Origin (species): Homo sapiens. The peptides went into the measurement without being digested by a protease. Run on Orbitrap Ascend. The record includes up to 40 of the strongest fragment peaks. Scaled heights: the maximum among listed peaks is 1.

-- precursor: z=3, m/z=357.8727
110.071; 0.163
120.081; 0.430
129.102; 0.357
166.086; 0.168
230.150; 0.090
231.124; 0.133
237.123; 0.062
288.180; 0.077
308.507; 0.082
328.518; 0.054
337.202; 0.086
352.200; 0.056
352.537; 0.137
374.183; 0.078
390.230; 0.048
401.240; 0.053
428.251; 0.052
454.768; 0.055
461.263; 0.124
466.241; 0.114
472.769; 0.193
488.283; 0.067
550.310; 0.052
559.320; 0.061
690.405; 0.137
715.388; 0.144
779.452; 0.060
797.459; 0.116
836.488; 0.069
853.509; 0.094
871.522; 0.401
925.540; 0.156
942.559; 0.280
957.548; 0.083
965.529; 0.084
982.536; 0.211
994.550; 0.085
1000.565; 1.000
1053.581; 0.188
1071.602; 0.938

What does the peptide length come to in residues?
Length: 9 residues.

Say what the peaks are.
352.200: prec-NH3^3+; 488.283: y4; 559.320: y5; 836.488: b7-NH3; 853.509: b7; 871.522: y7; 925.540: y8-NH3; 942.559: y8; 965.529: b8-NH3; 1071.602: prec

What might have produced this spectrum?
EARRALREA
Est. probability: 99%